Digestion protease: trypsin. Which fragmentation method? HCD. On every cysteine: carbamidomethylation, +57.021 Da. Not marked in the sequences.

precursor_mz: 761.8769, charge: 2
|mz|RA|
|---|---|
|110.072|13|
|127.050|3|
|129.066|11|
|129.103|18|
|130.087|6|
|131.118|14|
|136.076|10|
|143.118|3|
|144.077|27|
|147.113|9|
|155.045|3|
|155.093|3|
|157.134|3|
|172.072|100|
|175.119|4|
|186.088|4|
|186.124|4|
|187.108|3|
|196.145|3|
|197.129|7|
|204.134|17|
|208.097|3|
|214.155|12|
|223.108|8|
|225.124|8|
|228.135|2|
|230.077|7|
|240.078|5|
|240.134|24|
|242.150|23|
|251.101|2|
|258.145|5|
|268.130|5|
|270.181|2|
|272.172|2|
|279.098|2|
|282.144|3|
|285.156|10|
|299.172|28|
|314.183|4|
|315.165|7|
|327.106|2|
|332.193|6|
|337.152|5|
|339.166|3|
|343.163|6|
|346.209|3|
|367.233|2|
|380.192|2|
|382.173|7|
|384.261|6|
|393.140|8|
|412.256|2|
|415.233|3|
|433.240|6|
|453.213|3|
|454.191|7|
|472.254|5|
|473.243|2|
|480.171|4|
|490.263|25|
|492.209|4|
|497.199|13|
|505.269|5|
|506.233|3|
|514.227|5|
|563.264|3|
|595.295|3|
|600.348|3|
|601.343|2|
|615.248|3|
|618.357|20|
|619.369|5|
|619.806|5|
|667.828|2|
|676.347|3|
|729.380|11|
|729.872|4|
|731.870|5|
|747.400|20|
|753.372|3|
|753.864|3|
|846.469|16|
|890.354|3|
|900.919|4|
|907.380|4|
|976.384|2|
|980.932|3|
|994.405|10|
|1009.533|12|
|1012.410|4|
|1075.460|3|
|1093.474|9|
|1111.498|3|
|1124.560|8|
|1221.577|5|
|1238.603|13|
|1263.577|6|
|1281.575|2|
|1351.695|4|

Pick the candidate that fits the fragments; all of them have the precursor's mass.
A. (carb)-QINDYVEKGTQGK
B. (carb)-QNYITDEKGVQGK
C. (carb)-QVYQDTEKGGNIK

A, i.e. (carb)-QINDYVEKGTQGK. How many b and y ions match? 18 for A, 7 for B and 7 for C.

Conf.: very strong
Peak assignments:
129.103,y1-H2O
130.087,y1-NH3
136.076,Y immonium
144.077,a1
147.113,y1
172.072,b1
186.088,int QG
186.124,y2-H2O
187.108,y2-NH3
204.134,y2
228.135,int IN
230.077,int ND
240.134,int EK-H2O
251.101,int DY-CO
258.145,int EK
268.130,b2-NH3
279.098,int DY
285.156,b2
314.183,y3-H2O
315.165,y3-NH3
332.193,y3
343.163,int IND
382.173,b3-NH3
393.140,int NDY
415.233,y4-H2O
433.240,y4
472.254,y5-H2O
490.263,y5
492.209,int NDYV
497.199,b4-NH3
505.269,y9(2+)
514.227,b4
600.348,y6-H2O
618.357,y6
619.806,y11(2+)
667.828,y12-NH3(2+)
676.347,y12(2+)
747.400,y7
753.372,precursor-NH3(2+)
846.469,y8
1009.533,y9
1124.560,y10
1221.577,y11-NH3
1238.603,y11
1351.695,y12